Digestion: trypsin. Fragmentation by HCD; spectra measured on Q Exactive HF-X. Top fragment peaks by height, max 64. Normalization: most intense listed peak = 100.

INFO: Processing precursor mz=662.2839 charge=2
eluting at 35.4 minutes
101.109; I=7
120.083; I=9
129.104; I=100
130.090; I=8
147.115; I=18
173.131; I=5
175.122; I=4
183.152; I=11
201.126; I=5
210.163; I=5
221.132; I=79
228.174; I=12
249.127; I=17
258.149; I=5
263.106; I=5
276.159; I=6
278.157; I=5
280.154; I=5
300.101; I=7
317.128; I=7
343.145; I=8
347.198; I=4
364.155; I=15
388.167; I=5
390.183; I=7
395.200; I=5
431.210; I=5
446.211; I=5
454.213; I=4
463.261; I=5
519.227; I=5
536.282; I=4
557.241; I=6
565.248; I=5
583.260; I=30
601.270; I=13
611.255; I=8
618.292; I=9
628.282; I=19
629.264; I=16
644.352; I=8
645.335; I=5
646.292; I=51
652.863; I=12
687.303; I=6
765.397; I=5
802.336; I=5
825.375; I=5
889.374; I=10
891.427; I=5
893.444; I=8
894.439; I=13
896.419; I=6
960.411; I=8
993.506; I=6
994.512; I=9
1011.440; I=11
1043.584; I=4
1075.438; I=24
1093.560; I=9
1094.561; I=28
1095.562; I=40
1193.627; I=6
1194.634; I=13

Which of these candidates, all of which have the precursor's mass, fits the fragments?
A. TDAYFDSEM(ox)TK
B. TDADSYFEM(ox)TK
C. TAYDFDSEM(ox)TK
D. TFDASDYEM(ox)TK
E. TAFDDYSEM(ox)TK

D fits best.

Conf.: 0.99
Labelled peaks: 101.109 K immonium, 120.083 F immonium, 129.104 y1-18, 130.090 y1-17, 147.115 y1, 221.132 a2, 249.127 b2, 364.155 b3, 395.200 y3, 687.303 y5, 802.336 y6, 825.375 y7-64, 889.374 y7, 960.411 y8, 1011.440 y9-64, 1075.438 y9